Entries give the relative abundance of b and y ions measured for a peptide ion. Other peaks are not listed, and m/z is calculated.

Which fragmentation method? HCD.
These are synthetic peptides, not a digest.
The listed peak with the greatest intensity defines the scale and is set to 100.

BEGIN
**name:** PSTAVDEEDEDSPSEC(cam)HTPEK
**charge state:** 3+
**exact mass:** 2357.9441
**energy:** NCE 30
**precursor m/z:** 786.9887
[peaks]
(147.113, 20) [y1+] (185.092, 52) [b2+] (276.155, 7) [y2+] (286.140, 32) [b3+] (306.161, 2) [y5++] (357.177, 73) [b4+] (373.208, 100) [y3+] (386.176, 6) [y6++] (450.698, 2) [y7++] (456.245, 50) [b5+]
(474.256, 34) [y4+] (494.214, 5) [y8++] (542.740, 82) [y9++] (571.272, 28) [b6+] (586.256, 49) [y10++] (611.315, 11) [y5+] (643.770, 7) [y11++] (700.315, 15) [b7+] (708.291, 11) [y12++] (765.804, 12) [y13++]
(771.345, 20) [y6+] (829.357, 14) [b8+] (830.326, 16) [y14++] (894.847, 16) [y15++] (900.388, 11) [y7+] (943.355, 17) [b17++] (944.384, 30) [b9+] (952.360, 47) [y16++] (987.420, 26) [y8+] (993.879, 10) [b18++]
(1001.895, 33) [y17++] (1037.413, 22) [y18++] (1073.427, 7) [b10+] (1084.473, 74) [y9+] (1087.937, 26) [y19++] (1131.453, 25) [y20++] (1171.505, 34) [y10+] (1188.454, 25) [b11+] (1275.486, 6) [b12+] (1286.532, 16) [y11+]
(1415.574, 8) [y12+] (1530.601, 10) [y13+]
END

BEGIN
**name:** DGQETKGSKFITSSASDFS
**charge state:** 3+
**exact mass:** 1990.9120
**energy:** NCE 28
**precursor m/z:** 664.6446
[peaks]
(106.050, 24) [y1+] (173.056, 2) [b2+] (253.118, 17) [y2+] (301.114, 4) [b3+] (430.157, 5) [b4+] (531.205, 2) [b5+] (646.828, 4) [b12++] (659.299, 9) [b6+] (690.344, 5) [b13++] (733.860, 6) [b14++]
(769.378, 6) [b15++] (803.353, 4) [b8+] (812.894, 7) [b16++] (870.408, 100) [b17++] (943.942, 6) [b18++] (1061.479, 4) [y10+] (1191.600, 2) [b11+]
END

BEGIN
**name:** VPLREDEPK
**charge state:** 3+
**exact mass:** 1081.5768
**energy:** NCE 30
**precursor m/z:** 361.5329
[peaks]
(147.113, 20) [y1+] (197.128, 2) [b2+] (244.166, 100) [y2+] (355.695, 1) [b6++] (373.208, 4) [y3+] (387.193, 3) [y6++] (420.217, 1) [b7++] (443.735, 28) [y7++] (488.235, 2) [y4+] (492.261, 82) [y8++]
(617.278, 2) [y5+] (710.383, 1) [b6+] (773.379, 2) [y6+] (839.426, 1) [b7+] (886.463, 3) [y7+]
END

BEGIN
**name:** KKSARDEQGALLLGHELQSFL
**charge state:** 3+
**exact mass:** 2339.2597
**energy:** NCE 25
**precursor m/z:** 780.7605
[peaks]
(129.102, 27) [b2++] (132.102, 27) [y1+] (257.197, 5) [b2+] (279.170, 62) [y2+] (343.701, 2) [b6++] (366.202, 19) [y3+] (408.222, 3) [b7++] (472.251, 6) [b8++] (494.261, 9) [y4+] (500.762, 4) [b9++]
(522.280, 4) [y9++] (536.281, 25) [b10++] (578.822, 8) [y10++] (592.823, 46) [b11++] (607.345, 5) [y5+] (635.364, 6) [y11++] (649.365, 55) [b12++] (686.394, 4) [b6+] (705.907, 39) [b13++] (734.418, 8) [b14++]
(763.422, 3) [y14++] (802.947, 12) [b15++] (815.437, 2) [b7+] (867.468, 26) [b16++] (873.446, 2) [y7+] (924.010, 53) [b17++] (930.468, 10) [y8+] (943.496, 2) [b8+] (988.040, 100) [b18++] (1031.556, 100) [b19++]
(1042.542, 16) [y19++] (1043.552, 16) [y9+] (1071.554, 4) [b10+] (1105.090, 41) [b20++] (1106.590, 15) [y20++] (1156.636, 8) [y10+] (1184.638, 4) [b11+] (1269.720, 3) [y11+]
END

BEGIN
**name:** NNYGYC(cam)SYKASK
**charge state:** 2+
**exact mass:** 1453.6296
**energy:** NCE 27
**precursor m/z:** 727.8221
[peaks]
(147.113, 9) [y1+] (229.093, 82) [b2+] (234.145, 19) [y2+] (305.182, 25) [y3+] (392.156, 36) [b3+] (422.205, 1) [y7++] (433.277, 9) [y4+] (449.178, 11) [b4+] (503.737, 4) [y8++] (532.247, 6) [y9++]
(596.340, 6) [y5+] (611.253, 2) [b10++] (612.241, 4) [b5+] (613.779, 47) [y10++] (654.769, 1) [b11++] (670.801, 24) [y11++] (683.372, 16) [y6+] (772.272, 2) [b6+] (843.403, 39) [y7+] (1006.466, 21) [y8+]
(1063.488, 100) [y9+] (1150.462, 2) [b9+] (1221.499, 9) [b10+] (1226.551, 48) [y10+] (1308.531, 6) [b11+] (1340.594, 1) [y11+]
END

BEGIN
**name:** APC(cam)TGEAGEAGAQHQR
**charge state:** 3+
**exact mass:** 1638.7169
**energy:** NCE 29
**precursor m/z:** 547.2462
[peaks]
(169.097, 23) [b2+] (175.119, 12) [y1+] (329.128, 16) [b3+] (348.680, 13) [y6++] (384.199, 28) [y7++] (477.231, 17) [y9++] (512.750, 32) [y10++] (568.295, 13) [y4+] (605.782, 58) [y12++] (656.305, 72) [y13++]
(696.354, 32) [y6+] (736.321, 100) [y14++] (767.391, 15) [y7+] (873.341, 22) [b9+]
END

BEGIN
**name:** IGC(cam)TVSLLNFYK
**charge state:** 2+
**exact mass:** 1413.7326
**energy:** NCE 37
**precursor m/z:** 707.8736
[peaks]
(147.113, 47) [y1+] (171.113, 59) [b2+] (310.176, 100) [y2+] (331.143, 58) [b3+] (432.191, 5) [b4+] (457.245, 78) [y3+] (492.282, 2) [y8++] (531.260, 2) [b5+] (571.287, 95) [y4+] (618.292, 4) [b6+]
(684.372, 64) [y5+] (731.376, 3) [b7+] (797.456, 30) [y6+] (884.488, 99) [y7+] (983.556, 37) [y8+] (1084.604, 24) [y9+] (1244.634, 3) [y10+] (1301.656, 15) [y11+]
END